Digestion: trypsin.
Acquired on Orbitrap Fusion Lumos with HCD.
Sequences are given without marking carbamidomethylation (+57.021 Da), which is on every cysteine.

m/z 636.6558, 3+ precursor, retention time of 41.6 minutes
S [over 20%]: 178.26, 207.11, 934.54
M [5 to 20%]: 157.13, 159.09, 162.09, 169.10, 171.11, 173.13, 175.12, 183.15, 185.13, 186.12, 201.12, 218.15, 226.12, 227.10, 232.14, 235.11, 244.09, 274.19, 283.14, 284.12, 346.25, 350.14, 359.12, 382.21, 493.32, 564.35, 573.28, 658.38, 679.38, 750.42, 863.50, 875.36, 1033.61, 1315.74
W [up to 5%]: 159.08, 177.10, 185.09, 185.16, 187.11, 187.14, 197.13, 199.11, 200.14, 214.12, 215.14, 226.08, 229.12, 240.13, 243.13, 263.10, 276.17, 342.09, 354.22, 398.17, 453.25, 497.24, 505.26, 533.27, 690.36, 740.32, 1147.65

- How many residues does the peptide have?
  It has 18 residues.

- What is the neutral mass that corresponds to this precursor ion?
  Taking the proton mass 1.00728 off the m/z and then multiplying by 3 gives 1906.946 Da.

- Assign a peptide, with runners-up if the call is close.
  SFDQDPANVALADAFKAK
Assignment confidence: 99%

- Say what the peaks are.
  207.11 a2, 934.54 y9, 235.11 b2, 750.42 y7, 863.50 y8, 283.14 int. PAN, 244.09 int. DQ, 658.38 y13^2, 679.38 y6, 382.21 int. PANV, 346.25 y3, 564.35 y5, 875.36 b8, 186.12 int. NV-CO, 1033.61 y10, 201.12 y2-NH3, 1315.74 y13, 169.10 int. PA, 157.13 int. AL-CO, 171.11 int. VA, 350.14 b3, 284.12 int. DPA, 359.12 int. DQD, 218.15 y2, 185.13 int. AL, 493.32 y4, 276.17 int. FK, 200.14 y2-H2O, 398.17 int. DPAN, 453.25 int. PANVA, 1147.65 y11, 263.10 int. FD, 214.12 int. NV

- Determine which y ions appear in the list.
  y2, y3, y4, y5, y6, y7, y8, y9, y10, y11 and y13.

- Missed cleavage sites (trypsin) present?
  1 (after K16).

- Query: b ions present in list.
  b2, b3 and b8.